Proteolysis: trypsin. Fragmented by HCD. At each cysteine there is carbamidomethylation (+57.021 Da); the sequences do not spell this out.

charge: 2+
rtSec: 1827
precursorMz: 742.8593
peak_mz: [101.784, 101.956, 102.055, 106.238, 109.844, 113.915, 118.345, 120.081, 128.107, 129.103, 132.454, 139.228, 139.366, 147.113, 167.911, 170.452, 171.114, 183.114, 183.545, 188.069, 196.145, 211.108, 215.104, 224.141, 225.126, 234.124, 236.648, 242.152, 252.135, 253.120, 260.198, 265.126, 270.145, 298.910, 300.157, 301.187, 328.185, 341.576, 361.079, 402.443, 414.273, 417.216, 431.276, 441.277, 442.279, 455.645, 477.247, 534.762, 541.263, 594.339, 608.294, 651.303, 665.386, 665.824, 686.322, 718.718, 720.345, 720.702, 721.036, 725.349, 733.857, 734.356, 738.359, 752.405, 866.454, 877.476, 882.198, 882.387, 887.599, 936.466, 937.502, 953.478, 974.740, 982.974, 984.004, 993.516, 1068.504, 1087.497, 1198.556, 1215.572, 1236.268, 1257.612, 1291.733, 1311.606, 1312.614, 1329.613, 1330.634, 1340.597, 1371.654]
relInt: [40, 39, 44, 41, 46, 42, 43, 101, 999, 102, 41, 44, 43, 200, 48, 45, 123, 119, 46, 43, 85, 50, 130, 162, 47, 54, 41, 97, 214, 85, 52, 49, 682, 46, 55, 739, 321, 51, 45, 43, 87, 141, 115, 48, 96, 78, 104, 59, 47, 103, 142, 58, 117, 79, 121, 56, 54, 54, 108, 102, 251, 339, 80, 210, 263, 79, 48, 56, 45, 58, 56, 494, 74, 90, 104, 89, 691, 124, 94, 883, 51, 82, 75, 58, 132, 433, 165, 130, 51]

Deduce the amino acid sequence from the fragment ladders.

With a charge of 2+, the precursor at m/z 742.8593 amounts to 1483.704 Da as a neutral molecule.

y series, C-terminal end first, starting from the mass of water plus a proton (19.018):
y1 147.113: +128.095 = K
y3 431.276: +284.163 = possibly Q + R (order not shown)
y4 594.339: +163.063 = Y
y5 665.386: +71.047 = A
y6 752.405: +87.019 = S
y7 866.454: +114.049 = N
y8 953.478: +87.024 = S
y9 1068.504: +115.026 = D
y10 1215.572: +147.068 = F
y11 1329.613: +114.041 = N
Intact peptide (MH+) less the final y ion: 155.10 = L/I with the terminal +42.01

b fragments, read from the N-terminus, starting with one proton (1.007):
b ion 270.145: +269.138 = residues not identified by this step
b ion 417.216: +147.071 = F

Together the steps give [Acetyl]-LNFDSNSAY[gap 284.163]K, with each open stretch written as its mass. L = Leu or Ile.

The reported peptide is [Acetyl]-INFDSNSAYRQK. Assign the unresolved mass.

284.163: RQ, 284.160 by calculation
The peptide's calculated mass is 1483.706 Da.

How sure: very high
What each peak is: 120.081 is Imm-F | 128.107 is a1 | 129.103 is y1-H2O | 147.113 is y1 | 242.152 is a2 | 252.135 is b2-H2O | 253.120 is b2-NH3 | 270.145 is b2 | 417.216 is b3 | 431.276 is y3 | 477.247 is y8 2+ | 534.762 is y9 2+ | 594.339 is y4 | 608.294 is y10 2+ | 665.386 is y5 | 733.857 is p-H2O 2+ | 734.356 is p-NH3 2+ | 752.405 is y6 | 866.454 is y7 | 936.466 is y8-NH3 | 953.478 is y8 | 1068.504 is y9 | 1198.556 is y10-NH3 | 1215.572 is y10 | 1311.606 is y11-H2O | 1312.614 is y11-NH3 | 1329.613 is y11